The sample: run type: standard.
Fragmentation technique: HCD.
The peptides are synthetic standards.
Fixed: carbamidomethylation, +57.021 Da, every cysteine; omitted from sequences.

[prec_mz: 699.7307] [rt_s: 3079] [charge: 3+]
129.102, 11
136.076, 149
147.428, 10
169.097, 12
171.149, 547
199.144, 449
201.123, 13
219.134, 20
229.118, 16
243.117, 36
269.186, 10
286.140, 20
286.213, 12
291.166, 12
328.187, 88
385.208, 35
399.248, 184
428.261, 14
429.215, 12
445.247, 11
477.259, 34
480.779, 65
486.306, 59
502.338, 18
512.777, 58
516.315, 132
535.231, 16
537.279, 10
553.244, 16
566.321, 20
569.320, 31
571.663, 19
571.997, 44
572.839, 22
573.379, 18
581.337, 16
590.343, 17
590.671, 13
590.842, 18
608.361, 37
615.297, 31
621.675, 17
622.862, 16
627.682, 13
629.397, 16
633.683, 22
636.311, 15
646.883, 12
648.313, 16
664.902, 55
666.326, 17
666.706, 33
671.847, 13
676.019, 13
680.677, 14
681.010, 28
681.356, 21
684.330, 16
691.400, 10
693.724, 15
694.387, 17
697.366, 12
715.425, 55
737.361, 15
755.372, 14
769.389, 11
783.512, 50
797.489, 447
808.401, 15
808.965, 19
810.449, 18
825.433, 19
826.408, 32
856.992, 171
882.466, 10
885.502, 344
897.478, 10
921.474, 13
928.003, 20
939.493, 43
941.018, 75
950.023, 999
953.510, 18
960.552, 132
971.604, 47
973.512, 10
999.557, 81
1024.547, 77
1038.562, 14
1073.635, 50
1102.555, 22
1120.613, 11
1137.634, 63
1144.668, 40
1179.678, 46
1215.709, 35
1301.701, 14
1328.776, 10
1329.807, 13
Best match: VVEGPWTLAALYPALPKSGK (0.99)
Modified residues: none
Formula: C100H157N23O26
Mass error: +1.6 ppm
Matched intensity: 79%
Neutral mass: 2096.170 Da
Residues the ladder does not order: P5-W6, P13-A14, P16-K17, S18-K20
Fragment annotation: 129.102 (y1-18) | 136.076 (imm Y) | 169.097 (int(PA)) | 171.149 (a2) | 199.144 (b2) | 201.123 (int(VE-28)) | 229.118 (int(VE)) | 286.140 (int(VEG)) | 291.166 (y3) | 328.187 (b3) | 385.208 (b4) | 399.248 (y8^2+) | 445.247 (int(ALYP)) | 480.779 (y9^2+) | 516.315 (y5) | 572.839 (y11^2+) | 590.671 (y17^3+) | 608.361 (y12^2+) | 629.397 (y6) | 633.683 (y18^3+) | 664.902 (y13^2+) | 666.706 (y19^3+) | 693.724 (precursor-18^3+) | 715.425 (y14^2+) | 769.389 (b7) | 797.489 (y8) | 856.992 (y16^2+) | 882.466 (b8) | 885.502 (y17^2+) | 941.018 (y18-18^2+) | 950.023 (y18^2+) | 953.510 (b9) | 960.552 (y9) | 999.557 (y19^2+) | 1024.547 (b10) | 1073.635 (y10) | 1137.634 (b11) | 1144.668 (y11) | 1215.709 (y12)